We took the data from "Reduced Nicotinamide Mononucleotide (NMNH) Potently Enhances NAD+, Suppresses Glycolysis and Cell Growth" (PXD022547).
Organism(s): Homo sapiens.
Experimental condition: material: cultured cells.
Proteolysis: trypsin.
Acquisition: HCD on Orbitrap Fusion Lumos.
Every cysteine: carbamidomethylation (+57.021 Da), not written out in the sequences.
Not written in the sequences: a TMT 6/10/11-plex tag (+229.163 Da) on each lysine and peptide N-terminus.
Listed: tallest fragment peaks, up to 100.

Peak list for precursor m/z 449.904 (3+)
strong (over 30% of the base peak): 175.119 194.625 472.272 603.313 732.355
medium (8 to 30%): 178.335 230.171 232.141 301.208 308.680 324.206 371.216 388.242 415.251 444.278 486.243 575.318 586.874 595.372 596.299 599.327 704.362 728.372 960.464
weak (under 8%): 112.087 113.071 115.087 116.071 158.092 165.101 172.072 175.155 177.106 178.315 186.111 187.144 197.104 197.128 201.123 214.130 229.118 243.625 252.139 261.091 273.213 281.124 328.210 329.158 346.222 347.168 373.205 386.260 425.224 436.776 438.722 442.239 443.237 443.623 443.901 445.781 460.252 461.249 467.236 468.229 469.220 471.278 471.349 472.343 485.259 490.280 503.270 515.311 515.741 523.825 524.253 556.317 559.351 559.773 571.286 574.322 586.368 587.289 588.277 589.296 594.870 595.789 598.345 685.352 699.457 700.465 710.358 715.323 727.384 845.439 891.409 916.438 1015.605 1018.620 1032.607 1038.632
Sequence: ANGMELDGRR, almost certain
Molecular formula: C51[13C]4H95N18[15N]O18S | Monoisotopic mass: 1346.6928 Da | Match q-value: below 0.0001
Peak identities:
| m/z | ion |
|---|---|
| 175.119 | y1 +R |
| 388.242 | y3 +GR |
| 194.625 | y3 2+ |
| 503.270 | y4 +D |
| 252.139 | y4 2+ |
| 308.680 | y5 2+ +L |
| 373.205 | y6 2+ +E |
| 438.722 | y7 2+ +M |
| 467.236 | y8 2+ +G |
| 524.253 | y9 2+ +N |
| 301.208 | b1 +A |
| 415.251 | b2 +N |
| 472.272 | b3 +G |
| 603.313 | b4 +M |
| 732.355 | b5 +E |
| 845.439 | b6 +L |
| 960.464 | b7 +D |
| 158.092 | y1-NH3 |
| 371.216 | y3-NH3 |
| 186.111 | y3-NH3 2+ |
| 485.259 | y4-H2O |
| 486.243 | y4-NH3 |
| 243.625 | y4-NH3 2+ |
| 598.345 | y5-H2O |
| 599.327 | y5-NH3 |
| 727.384 | y6-H2O |
| 728.372 | y6-NH3 |
| 916.438 | y8-NH3 |
| 515.741 | y9-NH3 2+ |
| 715.323 | b5-NH3 |
| 273.213 | a1 |
| 444.278 | a3 |
| 575.318 | a4 |
| 704.362 | a5 |
| 443.901 | precursor-H2O 3+ |
| 172.072 | NG internal |
| 201.123 | LD-CO internal |
| 214.130 | GR internal |
| 229.118 | LD internal |
| 261.091 | ME internal |
| 329.158 | DGR internal |
| 442.239 | LDGR internal |
| 112.087 | immonium R-NH3 |
| 230.171 | tag ion |